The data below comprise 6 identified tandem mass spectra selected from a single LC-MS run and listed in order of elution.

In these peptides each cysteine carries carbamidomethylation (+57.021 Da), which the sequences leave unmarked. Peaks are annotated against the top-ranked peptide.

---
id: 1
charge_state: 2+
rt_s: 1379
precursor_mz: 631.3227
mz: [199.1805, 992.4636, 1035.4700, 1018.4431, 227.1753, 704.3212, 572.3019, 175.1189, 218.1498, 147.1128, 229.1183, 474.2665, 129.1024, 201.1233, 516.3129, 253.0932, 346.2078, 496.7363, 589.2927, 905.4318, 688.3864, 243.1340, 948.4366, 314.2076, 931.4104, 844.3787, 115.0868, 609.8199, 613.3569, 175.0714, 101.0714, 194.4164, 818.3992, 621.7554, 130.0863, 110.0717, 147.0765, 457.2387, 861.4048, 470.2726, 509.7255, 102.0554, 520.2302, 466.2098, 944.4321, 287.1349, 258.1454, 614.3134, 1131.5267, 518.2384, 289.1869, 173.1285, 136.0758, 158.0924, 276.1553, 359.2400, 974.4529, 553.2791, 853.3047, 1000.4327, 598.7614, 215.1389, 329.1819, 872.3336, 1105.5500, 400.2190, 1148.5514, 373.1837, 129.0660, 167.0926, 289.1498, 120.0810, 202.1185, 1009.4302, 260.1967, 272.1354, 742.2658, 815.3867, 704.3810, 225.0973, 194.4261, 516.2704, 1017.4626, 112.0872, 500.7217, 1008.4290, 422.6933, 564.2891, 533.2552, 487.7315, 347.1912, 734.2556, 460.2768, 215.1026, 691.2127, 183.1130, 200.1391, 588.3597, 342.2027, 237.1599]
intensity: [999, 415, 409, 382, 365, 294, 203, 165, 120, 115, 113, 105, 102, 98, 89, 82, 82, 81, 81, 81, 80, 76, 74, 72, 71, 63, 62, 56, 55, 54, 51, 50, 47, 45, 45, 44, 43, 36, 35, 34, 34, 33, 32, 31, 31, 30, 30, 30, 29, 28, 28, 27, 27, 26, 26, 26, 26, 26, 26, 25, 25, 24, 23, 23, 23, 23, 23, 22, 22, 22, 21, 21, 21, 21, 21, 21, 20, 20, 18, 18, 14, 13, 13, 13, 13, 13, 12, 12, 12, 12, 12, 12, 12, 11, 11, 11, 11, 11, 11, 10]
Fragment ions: 147.1128 is y1; 218.1498 is y2; 289.1869 is y3; 346.2078 is y4; 474.2665 is y5; 589.2927 is y6; 704.3212 is y7; 861.4048 is y8; 948.4366 is y9; 1035.4700 is y10; 518.2384 is y10(2+); 1148.5514 is y11; 227.1753 is b2; 314.2076 is b3; 129.1024 is y1-H2O; 130.0863 is y1-NH3; 200.1391 is y2-H2O; 201.1233 is y2-NH3; 329.1819 is y4-NH3; 457.2387 is y5-NH3; 844.3787 is y8-NH3; 422.6933 is y8-NH3(2+); 931.4104 is y9-NH3; 466.2098 is y9-NH3(2+); 1017.4626 is y10-H2O; 1018.4431 is y10-NH3; 509.7255 is y10-NH3(2+); 1131.5267 is y11-NH3; 199.1805 is a2; 129.0660 is int. GA; 147.0765 is int. SS-CO; 175.0714 is int. SS; 101.0714 is immonium Q
Putative IDs:
* IISSR[+0.9840]DDQGAAK (confidence 99%)
Mods: citrullination on R5
Precursor error: -0.1 ppm
Source protein: MAGUK p55 subfamily member 7 (MPP7, Q5T2T1)
Observed mass: 1260.631 Da

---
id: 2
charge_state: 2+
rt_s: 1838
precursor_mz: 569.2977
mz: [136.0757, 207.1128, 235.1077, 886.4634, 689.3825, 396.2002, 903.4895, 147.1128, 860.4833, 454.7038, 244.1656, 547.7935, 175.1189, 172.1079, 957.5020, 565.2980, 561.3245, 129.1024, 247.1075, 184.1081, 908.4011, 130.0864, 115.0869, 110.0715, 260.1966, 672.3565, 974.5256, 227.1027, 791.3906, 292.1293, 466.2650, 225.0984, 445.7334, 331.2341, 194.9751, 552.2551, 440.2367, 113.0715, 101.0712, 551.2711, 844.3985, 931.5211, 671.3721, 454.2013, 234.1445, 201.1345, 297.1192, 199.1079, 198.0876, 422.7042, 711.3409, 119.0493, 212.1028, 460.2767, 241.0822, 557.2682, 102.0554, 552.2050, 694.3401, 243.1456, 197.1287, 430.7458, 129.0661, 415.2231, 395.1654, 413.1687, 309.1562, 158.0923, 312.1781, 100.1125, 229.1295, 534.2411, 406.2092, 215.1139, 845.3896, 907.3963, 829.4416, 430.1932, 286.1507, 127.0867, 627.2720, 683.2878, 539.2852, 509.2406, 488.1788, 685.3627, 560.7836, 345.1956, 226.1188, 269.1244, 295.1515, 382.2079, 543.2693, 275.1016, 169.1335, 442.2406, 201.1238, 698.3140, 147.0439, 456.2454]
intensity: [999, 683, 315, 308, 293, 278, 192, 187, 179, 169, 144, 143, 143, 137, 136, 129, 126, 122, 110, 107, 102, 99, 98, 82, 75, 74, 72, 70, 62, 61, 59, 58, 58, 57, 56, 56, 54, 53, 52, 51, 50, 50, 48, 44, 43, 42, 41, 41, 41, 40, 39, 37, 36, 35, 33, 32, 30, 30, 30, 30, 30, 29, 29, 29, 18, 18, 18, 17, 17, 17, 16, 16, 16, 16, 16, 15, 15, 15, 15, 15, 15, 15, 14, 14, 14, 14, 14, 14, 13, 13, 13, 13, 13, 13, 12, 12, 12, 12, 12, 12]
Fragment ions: 147.1128 is y1; 260.1966 is y2; 331.2341 is y3; 460.2767 is y4; 561.3245 is y5; 689.3825 is y6; 345.1956 is y6(2+); 903.4895 is y8; 974.5256 is y9; 235.1077 is b2; 292.1293 is b3; 129.1024 is y1-H2O; 130.0864 is y1-NH3; 671.3721 is y6-H2O; 672.3565 is y6-NH3; 829.4416 is y7-NH3; 415.2231 is y7-NH3(2+); 886.4634 is y8-NH3; 957.5020 is y9-NH3; 207.1128 is a2; 560.7836 is precursor-NH3(2+); 129.0661 is int. AG; 215.1139 is int. GR[+0.9840]; 286.1507 is int. R[+0.9840]Q; 430.1932 is int. QTEA; 101.0712 is immonium Q; 102.0554 is immonium E; 136.0757 is immonium Y
Putative IDs:
* YAGR[+0.9840]QTEALK (confidence 99%)
Mods: citrullination on R4
Precursor error: -1.5 ppm
Source protein: 26S proteasome non-ATPase regulatory subunit 11 (PSMD11, O00231)
Observed mass: 1136.581 Da

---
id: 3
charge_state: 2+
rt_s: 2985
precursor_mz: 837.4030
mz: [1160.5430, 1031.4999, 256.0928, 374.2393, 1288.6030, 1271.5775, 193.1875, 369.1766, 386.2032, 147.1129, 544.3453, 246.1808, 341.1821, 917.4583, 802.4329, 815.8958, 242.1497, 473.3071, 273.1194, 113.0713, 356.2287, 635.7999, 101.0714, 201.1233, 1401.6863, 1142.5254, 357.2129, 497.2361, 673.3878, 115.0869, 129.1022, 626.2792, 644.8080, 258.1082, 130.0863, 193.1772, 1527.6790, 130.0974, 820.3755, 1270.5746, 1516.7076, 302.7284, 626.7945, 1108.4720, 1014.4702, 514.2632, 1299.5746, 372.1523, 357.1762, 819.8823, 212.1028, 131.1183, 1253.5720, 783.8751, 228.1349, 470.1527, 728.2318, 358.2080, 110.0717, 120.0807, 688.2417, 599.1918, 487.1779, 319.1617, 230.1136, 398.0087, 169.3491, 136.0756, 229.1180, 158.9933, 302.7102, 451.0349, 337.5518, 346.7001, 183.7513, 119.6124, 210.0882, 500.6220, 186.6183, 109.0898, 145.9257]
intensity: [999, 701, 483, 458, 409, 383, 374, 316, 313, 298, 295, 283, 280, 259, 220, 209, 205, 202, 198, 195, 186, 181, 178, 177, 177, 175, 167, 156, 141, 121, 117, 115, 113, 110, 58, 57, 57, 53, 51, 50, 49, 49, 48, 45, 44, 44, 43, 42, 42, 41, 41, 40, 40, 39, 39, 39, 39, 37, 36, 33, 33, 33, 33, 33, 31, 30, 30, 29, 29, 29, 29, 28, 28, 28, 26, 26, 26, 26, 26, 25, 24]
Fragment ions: 147.1129 is y1; 246.1808 is y2; 374.2393 is y3; 473.3071 is y4; 544.3453 is y5; 673.3878 is y6; 802.4329 is y7; 917.4583 is y8; 1031.4999 is y9; 1160.5430 is y10; 1288.6030 is y11; 644.8080 is y11(2+); 1401.6863 is y12; 1516.7076 is y13; 273.1194 is b2; 386.2032 is b3; 514.2632 is b4; 1527.6790 is b13; 129.1022 is y1-H2O; 130.0863 is y1-NH3; 356.2287 is y3-H2O; 357.2129 is y3-NH3; 1014.4702 is y9-NH3; 1142.5254 is y10-H2O; 1271.5775 is y11-NH3; 635.7999 is y11-H2O(2+); 256.0928 is b2-NH3; 369.1766 is b3-NH3; 497.2361 is b4-NH3; 626.2792 is b5-NH3; 130.0974 is a1; 358.2080 is a3; 201.1233 is int. DI-CO; 228.1349 is int. VQ; 229.1180 is int. DI; 230.1136 is int. QE-CO; 242.1497 is int. IQ; 258.1082 is int. QE; 357.1762 is int. DIQ; 372.1523 is int. QEN; 487.1779 is int. QEND; 101.0714 is immonium Q
Putative IDs:
* R[+0.9840]DIQENDEEAVQVK (confidence 99%)
Mods: citrullination on R1
Precursor error: +0.6 ppm
Source protein: 26S proteasome non-ATPase regulatory subunit 11 (PSMD11, O00231)
Observed mass: 1672.791 Da

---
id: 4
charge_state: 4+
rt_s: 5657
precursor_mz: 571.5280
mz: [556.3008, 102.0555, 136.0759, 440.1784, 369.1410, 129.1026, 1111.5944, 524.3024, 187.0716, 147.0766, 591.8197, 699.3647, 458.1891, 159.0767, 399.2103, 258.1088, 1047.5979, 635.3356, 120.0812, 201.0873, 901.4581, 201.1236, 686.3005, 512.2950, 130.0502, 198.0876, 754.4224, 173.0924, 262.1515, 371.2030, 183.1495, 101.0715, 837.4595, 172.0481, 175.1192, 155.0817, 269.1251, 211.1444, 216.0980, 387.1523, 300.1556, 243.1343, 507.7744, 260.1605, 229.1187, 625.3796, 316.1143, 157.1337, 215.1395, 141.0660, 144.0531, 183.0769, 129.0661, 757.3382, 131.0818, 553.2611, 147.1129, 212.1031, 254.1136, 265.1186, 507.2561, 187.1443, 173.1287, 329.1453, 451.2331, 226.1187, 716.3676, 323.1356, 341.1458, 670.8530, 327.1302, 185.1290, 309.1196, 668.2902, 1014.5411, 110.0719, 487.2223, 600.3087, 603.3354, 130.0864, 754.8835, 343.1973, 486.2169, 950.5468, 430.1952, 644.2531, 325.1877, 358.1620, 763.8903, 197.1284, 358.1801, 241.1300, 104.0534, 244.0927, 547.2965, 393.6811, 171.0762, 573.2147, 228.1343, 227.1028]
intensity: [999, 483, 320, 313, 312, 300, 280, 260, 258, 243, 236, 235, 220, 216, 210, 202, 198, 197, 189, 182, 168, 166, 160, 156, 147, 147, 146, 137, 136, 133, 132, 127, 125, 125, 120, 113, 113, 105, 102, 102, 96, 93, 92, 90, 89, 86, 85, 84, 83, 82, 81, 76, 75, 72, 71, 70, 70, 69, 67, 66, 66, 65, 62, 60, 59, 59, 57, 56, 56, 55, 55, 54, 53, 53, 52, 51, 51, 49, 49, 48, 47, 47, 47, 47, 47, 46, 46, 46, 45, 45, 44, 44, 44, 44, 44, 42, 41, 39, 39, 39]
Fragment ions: 175.1192 is y1; 262.1515 is y2; 399.2103 is y3; 512.2950 is y4; 625.3796 is y5; 754.4224 is y6; 901.4581 is y7; 451.2331 is y7(2+); 1014.5411 is y8; 507.7744 is y8(2+); 1111.5944 is y9; 556.3008 is y9(2+); 371.2030 is y9(3+); 591.8197 is y10(2+); 635.3356 is y11(2+); 670.8530 is y12(2+); 699.3647 is y13(2+); 763.8903 is y14(2+); 201.0873 is b2; 387.1523 is b4; 458.1891 is b5; 686.3005 is b7; 757.3382 is b8; 837.4595 is y7-CH4SO; 950.5468 is y8-CH4SO; 1047.5979 is y9-CH4SO; 524.3024 is y9-CH4SO(2+); 547.2965 is y9-H2O(2+); 603.3354 is y11-CH4SO(2+); 754.8835 is y14-H2O(2+); 183.0769 is b2-H2O; 254.1136 is b3-H2O; 369.1410 is b4-H2O; 440.1784 is b5-H2O; 553.2611 is b6-H2O; 668.2902 is b7-H2O; 102.0555 is a1; 173.0924 is a2; 430.1952 is a5; 101.0715 is int. GA-CO; 129.0661 is int. GA; 131.0818 is int. AS-CO; 141.0660 is int. AS-H2O; 157.1337 is int. AI-CO; 159.0767 is int. AS; 183.1495 is int. PL-CO; 185.1290 is int. AI; 187.0716 is int. AD; 198.0876 is int. GAS-H2O; 201.1236 is int. ID-CO; 211.1444 is int. PL; 215.1395 is int. EL-CO; 216.0980 is int. GAS; 229.1187 is int. ID; 243.1343 is int. EL; 258.1088 is int. AAD; 300.1556 is int. DAI; 316.1143 is int. DAE; 329.1453 is int. AADA; 358.1801 is int. PLM[+15.9949]; 487.2223 is int. PLM[+15.9949]E; 600.3087 is int. PLM[+15.9949]EL; 104.0534 is immonium M; 110.0719 is immonium H
Putative IDs:
* EAADAIDAEGASAPLM[+15.9949]ELLHSR (confidence 99%)
Mods: oxidation on M16
Precursor error: -0.9 ppm
Source protein: Junction plakoglobin (JUP, P14923)
Observed mass: 2282.083 Da

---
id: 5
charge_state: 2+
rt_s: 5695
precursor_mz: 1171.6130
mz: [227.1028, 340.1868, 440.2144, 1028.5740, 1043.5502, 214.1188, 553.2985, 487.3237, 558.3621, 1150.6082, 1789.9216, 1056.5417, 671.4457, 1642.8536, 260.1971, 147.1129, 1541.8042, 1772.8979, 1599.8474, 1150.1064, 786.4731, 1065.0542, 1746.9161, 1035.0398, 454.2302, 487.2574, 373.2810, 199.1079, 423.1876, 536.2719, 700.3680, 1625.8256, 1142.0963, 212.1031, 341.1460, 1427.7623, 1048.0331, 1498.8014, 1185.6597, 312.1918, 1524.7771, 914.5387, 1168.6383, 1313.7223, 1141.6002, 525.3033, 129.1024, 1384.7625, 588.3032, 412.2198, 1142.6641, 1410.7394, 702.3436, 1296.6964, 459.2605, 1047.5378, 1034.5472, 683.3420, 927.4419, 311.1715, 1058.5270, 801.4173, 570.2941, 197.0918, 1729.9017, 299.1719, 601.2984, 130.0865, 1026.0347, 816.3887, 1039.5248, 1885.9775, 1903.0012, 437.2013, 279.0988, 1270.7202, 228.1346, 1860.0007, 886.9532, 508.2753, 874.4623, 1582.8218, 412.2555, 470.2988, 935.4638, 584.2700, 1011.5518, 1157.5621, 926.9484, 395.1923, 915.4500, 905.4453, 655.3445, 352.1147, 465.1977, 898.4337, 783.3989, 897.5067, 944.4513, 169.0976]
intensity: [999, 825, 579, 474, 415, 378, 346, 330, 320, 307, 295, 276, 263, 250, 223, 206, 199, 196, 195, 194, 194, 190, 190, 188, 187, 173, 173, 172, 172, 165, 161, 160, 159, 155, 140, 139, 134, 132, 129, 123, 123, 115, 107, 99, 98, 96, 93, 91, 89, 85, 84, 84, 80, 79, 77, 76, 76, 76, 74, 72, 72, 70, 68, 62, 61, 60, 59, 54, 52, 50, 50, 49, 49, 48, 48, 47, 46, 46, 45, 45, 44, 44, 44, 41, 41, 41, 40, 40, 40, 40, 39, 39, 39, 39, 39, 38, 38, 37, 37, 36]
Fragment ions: 147.1129 is y1; 260.1971 is y2; 373.2810 is y3; 487.3237 is y4; 558.3621 is y5; 671.4457 is y6; 786.4731 is y7; 914.5387 is y8; 1028.5740 is y9; 1185.6597 is y10; 1313.7223 is y11; 1427.7623 is y12; 1541.8042 is y13; 1642.8536 is y14; 1789.9216 is y15; 1903.0012 is y16; 1065.0542 is y18(2+); 214.1188 is b2; 311.1715 is b3; 440.2144 is b4; 553.2985 is b5; 700.3680 is b6; 801.4173 is b7; 915.4500 is b8; 1157.5621 is b10; 129.1024 is y1-H2O; 130.0865 is y1-NH3; 470.2988 is y4-NH3; 897.5067 is y8-NH3; 1011.5518 is y9-NH3; 1168.6383 is y10-NH3; 1296.6964 is y11-NH3; 1410.7394 is y12-NH3; 1524.7771 is y13-NH3; 1625.8256 is y14-NH3; 1772.8979 is y15-NH3; 886.9532 is y15-NH3(2+); 1885.9775 is y16-NH3; 1056.5417 is y18-NH3(2+); 197.0918 is b2-NH3; 423.1876 is b4-NH3; 536.2719 is b5-NH3; 683.3420 is b6-NH3; 783.3989 is b7-H2O; 898.4337 is b8-NH3; 412.2198 is a4; 525.3033 is a5; 199.1079 is int. PE-CO; 212.1031 is int. NP; 227.1028 is int. PE; 228.1346 is int. NL; 299.1719 is int. LAN; 340.1868 is int. PEI; 341.1460 is int. NPE; 412.2555 is int. LANL; 454.2302 is int. NPEI; 487.2574 is int. PEIF; 588.3032 is int. PEIFT; 702.3436 is int. PEIFTN
Putative IDs:
* VNPEIFTNNQR[+0.9840]NQDLANLIK (confidence 99%)
Mods: citrullination on R11
Precursor error: +3.8 ppm
Source protein: Sciellin (SCEL, O95171)
Observed mass: 2341.211 Da

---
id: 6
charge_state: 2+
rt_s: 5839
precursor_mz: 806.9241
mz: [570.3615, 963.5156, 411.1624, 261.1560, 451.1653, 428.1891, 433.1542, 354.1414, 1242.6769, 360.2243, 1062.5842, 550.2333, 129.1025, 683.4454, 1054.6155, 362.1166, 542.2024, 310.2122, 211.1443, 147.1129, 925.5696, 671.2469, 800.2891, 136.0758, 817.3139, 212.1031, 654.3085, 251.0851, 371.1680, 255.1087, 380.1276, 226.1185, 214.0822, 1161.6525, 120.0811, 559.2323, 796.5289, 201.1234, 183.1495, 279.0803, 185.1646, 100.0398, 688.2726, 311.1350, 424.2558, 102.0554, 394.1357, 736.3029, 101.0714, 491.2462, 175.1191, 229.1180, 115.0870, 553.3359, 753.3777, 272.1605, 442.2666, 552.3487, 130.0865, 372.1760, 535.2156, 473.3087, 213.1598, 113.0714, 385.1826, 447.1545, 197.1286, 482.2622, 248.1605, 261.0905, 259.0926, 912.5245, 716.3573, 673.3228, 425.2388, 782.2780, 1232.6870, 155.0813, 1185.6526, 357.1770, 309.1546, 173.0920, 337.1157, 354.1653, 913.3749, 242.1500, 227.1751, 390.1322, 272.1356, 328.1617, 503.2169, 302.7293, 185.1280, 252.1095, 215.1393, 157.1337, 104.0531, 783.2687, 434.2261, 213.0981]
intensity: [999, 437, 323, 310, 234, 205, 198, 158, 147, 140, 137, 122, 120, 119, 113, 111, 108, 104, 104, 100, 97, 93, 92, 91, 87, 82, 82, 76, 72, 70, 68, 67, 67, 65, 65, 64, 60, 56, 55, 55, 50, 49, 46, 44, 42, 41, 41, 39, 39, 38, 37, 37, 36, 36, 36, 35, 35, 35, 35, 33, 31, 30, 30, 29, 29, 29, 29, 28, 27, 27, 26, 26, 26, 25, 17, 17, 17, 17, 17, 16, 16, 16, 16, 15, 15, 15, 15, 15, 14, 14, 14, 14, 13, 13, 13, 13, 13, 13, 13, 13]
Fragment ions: 147.1129 is y1; 261.1560 is y2; 360.2243 is y3; 473.3087 is y4; 570.3615 is y5; 683.4454 is y6; 796.5289 is y7; 925.5696 is y8; 1054.6155 is y9; 1185.6526 is y10; 1242.6769 is y11; 129.1025 is y1-H2O; 130.0865 is y1-NH3; 553.3359 is y5-NH3; 913.3749 is b8-NH3; 310.2122 is int. PLV; 354.1653 is int. EEL-H2O; 372.1760 is int. EEL; 390.1322 is int. MEE; 424.2558 is int. PLVN; 447.1545 is int. GMEE; 503.2169 is int. MEEL; 102.0554 is immonium E; 104.0531 is immonium M
Putative IDs:
* [+43.0058]-GNRGMEELIPLVNK (confidence 99%)
Mods: carbamylation on the N-terminus
Precursor error: -4.1 ppm
Source protein: Dynamin-2 (DNM2, P50570)
Observed mass: 1611.834 Da

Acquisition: The sample analysed here came from Homo sapiens. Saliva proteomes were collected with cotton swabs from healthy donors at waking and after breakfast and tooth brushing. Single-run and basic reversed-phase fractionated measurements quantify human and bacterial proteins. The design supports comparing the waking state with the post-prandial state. Recorded for this sample: material: saliva; clinical group: healthy; fraction: 6. Protease: trypsin. Precursor fragmentation: HCD.